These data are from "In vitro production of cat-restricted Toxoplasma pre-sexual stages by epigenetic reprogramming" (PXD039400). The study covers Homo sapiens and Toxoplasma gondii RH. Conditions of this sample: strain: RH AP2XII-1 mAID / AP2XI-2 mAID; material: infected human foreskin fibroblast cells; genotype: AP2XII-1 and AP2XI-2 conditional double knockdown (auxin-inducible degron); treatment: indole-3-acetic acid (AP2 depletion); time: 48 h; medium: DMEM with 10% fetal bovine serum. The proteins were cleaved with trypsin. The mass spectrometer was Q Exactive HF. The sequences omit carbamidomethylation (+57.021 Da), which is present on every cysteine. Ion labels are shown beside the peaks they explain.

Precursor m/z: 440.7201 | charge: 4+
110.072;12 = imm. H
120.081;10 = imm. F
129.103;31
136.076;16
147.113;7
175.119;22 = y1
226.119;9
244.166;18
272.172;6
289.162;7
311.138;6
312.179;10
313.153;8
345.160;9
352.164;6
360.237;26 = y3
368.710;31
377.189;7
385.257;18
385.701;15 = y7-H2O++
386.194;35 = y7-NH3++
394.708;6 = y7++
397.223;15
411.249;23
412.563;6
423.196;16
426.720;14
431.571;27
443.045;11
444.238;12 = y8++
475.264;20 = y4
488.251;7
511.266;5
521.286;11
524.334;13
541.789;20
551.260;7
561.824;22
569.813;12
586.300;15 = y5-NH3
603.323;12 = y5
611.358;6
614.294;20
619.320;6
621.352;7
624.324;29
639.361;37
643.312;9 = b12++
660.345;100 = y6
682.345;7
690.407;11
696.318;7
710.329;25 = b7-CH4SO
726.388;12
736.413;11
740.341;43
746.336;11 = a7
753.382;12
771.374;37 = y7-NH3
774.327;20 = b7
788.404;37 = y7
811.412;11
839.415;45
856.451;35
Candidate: LDHM[Oxidation]GFGVVQGQDGKR, 99%
Modifications: oxidation on M4 | Elemental formula: C74H118N24O24S | Calculated mass: 1758.8472 Da | Mass error: +2.3 ppm | Cleavages seen: 8 of 15 | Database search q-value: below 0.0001 | Precursor neutral mass: 1758.851 Da | Order not shown by the fragments: L1-G7, G14-K15